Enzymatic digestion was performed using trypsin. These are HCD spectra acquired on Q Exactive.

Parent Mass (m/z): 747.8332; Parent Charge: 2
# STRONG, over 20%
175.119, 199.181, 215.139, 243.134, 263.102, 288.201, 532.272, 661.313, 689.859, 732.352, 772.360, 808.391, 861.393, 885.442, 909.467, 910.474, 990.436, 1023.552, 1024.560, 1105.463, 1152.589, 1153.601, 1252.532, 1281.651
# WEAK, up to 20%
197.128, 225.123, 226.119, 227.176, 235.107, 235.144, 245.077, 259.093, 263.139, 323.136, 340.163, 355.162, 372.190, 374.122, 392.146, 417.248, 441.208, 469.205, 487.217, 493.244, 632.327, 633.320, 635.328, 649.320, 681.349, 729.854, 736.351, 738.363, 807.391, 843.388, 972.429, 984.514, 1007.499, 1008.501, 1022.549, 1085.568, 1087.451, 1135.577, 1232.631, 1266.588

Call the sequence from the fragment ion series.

The neutral mass calculated from the precursor m/z 747.8332 and charge 2+ is 1493.652 Da.

y-ion series, C-terminus onward, starting at 19.018 (water plus a proton):
y1 175.119: +156.101 = R
y2 288.201: +113.082 = L/I
y3 417.248: +129.047 = E
y4 532.272: +115.024 = D
y5 661.313: +129.041 = E
y6 732.352: +71.039 = A
y7 861.393: +129.041 = E
y8 990.436: +129.043 = E
y9 1105.463: +115.027 = D
y10 1252.532: +147.069 = F
From the end of the y ladder to the whole peptide (MH+): 242.13 = a mass that would fit E + L/I, or K + N

These singly charged ions give only part of the sequence: {242.13}FDEEAEDELR. L is written for L/I.

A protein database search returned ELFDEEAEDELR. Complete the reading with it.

242.13: EL, 242.127 by calculation
Calculated mass 1493.652 Da; observed 1493.652 Da.

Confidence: very high, 99%
Marked peaks: 215.139: a2, 1105.463: y9, 732.352: y6, 861.393: y7, 1252.532: y10, 990.436: y8, 243.134: b2, 661.313: y5, 263.102: int. FD, 175.119: y1, 288.201: y2, 532.272: y4, 245.077: int. DE, 417.248: y3, 392.146: int. FDE, 225.123: b2-H2O, 372.190: b3-H2O, 374.122: int. DEE, 487.217: b4-H2O, 843.388: y7-H2O, 972.429: y8-H2O, 235.107: int. FD-CO, 1087.451: y9-H2O, 259.093: int. EE
Apparently also in the isolation window: LLEESIASPEEFK, 2+, precursor 746.38. Ions: 227.176: b2, 649.320: y5, 736.351: y6, 807.391: y7, 1007.499: y9